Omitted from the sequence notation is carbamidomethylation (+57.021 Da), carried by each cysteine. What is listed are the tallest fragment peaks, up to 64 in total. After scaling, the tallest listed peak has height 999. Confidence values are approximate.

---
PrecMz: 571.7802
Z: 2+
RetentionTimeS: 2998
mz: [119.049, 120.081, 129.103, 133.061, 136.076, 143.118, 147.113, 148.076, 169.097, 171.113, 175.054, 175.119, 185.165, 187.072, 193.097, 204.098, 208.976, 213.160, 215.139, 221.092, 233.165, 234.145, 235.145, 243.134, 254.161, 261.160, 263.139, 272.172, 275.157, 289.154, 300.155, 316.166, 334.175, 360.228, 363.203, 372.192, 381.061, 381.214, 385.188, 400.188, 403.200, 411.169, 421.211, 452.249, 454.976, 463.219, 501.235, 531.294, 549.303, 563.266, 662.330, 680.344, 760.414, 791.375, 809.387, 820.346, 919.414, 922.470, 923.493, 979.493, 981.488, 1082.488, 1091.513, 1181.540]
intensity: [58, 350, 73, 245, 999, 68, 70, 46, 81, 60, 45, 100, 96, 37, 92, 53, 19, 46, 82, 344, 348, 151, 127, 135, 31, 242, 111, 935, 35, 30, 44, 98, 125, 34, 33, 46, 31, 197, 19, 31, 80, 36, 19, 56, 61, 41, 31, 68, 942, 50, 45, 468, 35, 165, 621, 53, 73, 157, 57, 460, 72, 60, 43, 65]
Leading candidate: YGIQ(+0.98)MPAFSK
Chance of being right: 0.99
Chemical formula: C53H79N11O15S
Theoretical neutral mass: 1141.5478 Da
Precursor mass error: -1.7 ppm
Backbone bonds with an ion: 9 of 9
Protein match: Ras GTPase-activating-like protein IQGAP1 (IQGAP1, P46940)
Measured neutral mass: 1141.546 Da
Residues whose order the peaks leave open: none
Assignments: 136.076 [imm. Y], 549.303 [y_5], 809.387 [y_7], 680.344 [y_6], 979.493 [y_9], 120.081 [imm. F], 221.092 [b_2], 381.214 [y_3], 791.375 [y_7-H2O], 922.470 [y_8], 234.145 [y_2], 243.134 [int IQ(+0.98)], 334.175 [b_3], 316.166 [b_3-H2O], 193.097 [a_2], 215.139 [int IQ(+0.98)-CO], 169.097 [int PA], 403.200 [int PAFS], 129.103 [y_1-H2O], 147.113 [y_1], 143.118 [int GI-CO], 531.294 [y_5-H2O], 171.113 [int GI], 452.249 [y_4], 563.266 [precursor-NH3^2], 662.330 [y_6-H2O], 300.155 [int GIQ(+0.98)], 463.219 [b_4], 275.157 [y_5^2], 363.203 [y_3-H2O]

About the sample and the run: This sample is of Homo sapiens origin. Proteolysis: trypsin. These are HCD spectra.